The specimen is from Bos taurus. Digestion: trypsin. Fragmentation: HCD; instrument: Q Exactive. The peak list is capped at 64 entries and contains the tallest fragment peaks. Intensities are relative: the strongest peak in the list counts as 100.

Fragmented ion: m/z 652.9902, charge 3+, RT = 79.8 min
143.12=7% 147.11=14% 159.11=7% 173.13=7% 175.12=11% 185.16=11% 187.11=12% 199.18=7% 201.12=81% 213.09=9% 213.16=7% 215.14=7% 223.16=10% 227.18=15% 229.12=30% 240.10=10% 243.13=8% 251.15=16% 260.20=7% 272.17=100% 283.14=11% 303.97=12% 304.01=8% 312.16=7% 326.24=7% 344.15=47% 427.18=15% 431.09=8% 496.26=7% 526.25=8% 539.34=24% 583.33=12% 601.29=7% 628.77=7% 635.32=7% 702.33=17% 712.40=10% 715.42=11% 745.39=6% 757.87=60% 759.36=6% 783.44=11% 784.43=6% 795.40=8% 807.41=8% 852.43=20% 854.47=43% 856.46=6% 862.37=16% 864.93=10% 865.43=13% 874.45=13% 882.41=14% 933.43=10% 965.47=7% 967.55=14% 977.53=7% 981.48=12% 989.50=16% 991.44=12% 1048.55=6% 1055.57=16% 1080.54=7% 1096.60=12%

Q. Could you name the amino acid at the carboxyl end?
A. Lysine, written K.

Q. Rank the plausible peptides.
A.
* DIDVPDVDVHGPDWHLK [0.99]

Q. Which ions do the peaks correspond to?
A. {"y1 +K": 147.11, "y2 +L": 260.20, "y4 +WH": 583.33, "y7 +GPD": 852.43, "y8 +H": 989.50, "y13++": 757.87, "y14++ +V": 807.41, "y15++ +D": 864.93, "b2 +DI": 229.12, "b3 +D": 344.15, "a2": 201.12, "int. DVP": 312.16, "int. DVPD": 427.18, "int. PDVDV": 526.25, "y15++ 13C": 865.43}

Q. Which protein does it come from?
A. AHNAK nucleoprotein (AHNAK, A0A3Q1NE82), residues 2929 to 2945.